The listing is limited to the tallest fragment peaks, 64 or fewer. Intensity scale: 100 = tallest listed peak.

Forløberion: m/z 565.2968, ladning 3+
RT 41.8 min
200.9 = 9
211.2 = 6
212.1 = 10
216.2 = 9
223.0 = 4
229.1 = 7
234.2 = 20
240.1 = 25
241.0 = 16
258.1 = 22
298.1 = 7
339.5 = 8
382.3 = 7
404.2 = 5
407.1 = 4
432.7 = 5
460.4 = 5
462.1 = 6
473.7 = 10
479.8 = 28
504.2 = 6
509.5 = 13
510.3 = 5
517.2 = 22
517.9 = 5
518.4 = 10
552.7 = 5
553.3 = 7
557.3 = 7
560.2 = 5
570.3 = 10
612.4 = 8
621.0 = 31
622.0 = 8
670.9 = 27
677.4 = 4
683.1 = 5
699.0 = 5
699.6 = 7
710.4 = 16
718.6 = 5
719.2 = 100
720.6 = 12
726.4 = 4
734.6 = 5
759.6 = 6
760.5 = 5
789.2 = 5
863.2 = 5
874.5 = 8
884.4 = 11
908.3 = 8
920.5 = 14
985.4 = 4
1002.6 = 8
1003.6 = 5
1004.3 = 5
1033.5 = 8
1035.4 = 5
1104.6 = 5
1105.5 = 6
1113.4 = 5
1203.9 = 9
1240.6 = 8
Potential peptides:
1) EQPVTHQDLELAVSK (0.99)
Modified residues: none; Intensity explained: 48%; Bonds covered: 9 of 14; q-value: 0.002; Measured neutral mass: 1692.869 Da; Peptide ends: one end was not made by the enzyme; Residues whose order the peaks leave open: E1-Q2, P3-V4, L9-E10, A12-V13, S14-K15
Labelled peaks:
719.2 → y13++
621.0 → y11++
479.8 → y13+++
240.1 → b2-H2O
258.1 → b2
517.2 → y5
234.2 → y2
710.4 → y13-NH3++ or y13-H2O++
570.3 → y10++
216.2 → y2-H2O
1002.6 → y9
874.5 → y8
1240.6 → y11
759.6 → y7
404.2 → y4
1003.6 → y9 iso1

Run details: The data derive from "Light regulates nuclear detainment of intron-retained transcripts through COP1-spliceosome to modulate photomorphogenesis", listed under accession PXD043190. The sample analysed here came from Arabidopsis thaliana. Recorded for this sample: genotype: DCS6 overexpression (YFP tag); treatment: immunoprecipitation bait DCS6 (YFP tag). The proteins were cleaved with trypsin. The spectra come from Orbitrap Fusion, and fragmentation was by HCD. Fragment m/z values are accurate only to about 0.5.